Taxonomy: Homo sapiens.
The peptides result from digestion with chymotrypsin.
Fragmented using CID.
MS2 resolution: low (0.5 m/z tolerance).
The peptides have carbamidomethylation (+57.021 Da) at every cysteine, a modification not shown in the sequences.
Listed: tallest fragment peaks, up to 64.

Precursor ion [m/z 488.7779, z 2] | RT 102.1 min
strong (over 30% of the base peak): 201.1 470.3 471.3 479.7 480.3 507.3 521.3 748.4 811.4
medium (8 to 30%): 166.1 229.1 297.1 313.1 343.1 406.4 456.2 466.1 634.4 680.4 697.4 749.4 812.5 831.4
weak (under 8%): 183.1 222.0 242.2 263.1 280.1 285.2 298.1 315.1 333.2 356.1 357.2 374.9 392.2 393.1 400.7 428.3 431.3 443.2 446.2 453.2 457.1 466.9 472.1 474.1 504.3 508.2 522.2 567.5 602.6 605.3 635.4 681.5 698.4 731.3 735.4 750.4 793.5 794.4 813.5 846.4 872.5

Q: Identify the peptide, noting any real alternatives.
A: {"DLNIKINF": "almost certain"}

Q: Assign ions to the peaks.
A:
  166.1 y_1
  201.1 a_2
  229.1 b_2
  263.1 y_2-NH3
  280.1 y_2
  315.1 a_3
  343.1 b_3
  393.1 y_3
  406.4 b_7++
  428.3 a_4
  456.2 b_4
  457.1 b_4 isotope
  479.7 precursor-H2O++
  504.3 y_4-NH3
  521.3 y_4
  522.2 y_4 isotope
  634.4 y_5
  635.4 y_5 isotope
  680.4 b_6-NH3
  681.5 b_6-NH3 isotope
  697.4 b_6
  698.4 b_6 isotope
  731.3 y_6-NH3
  748.4 y_6
  749.4 y_6 isotope
  793.5 b_7-H2O
  811.4 b_7
  812.5 b_7 isotope

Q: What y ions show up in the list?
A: y1, y2, y3, y4, y5 and y6.

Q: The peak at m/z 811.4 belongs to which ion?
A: The signal at m/z 811.4 is annotated b_7: the first 7 residues (DLNIKIN), charge 1+.

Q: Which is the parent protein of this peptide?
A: Uromodulin (UMOD, P07911), residues 416 to 423.

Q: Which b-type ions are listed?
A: b2, b3, b4, b6 and b7.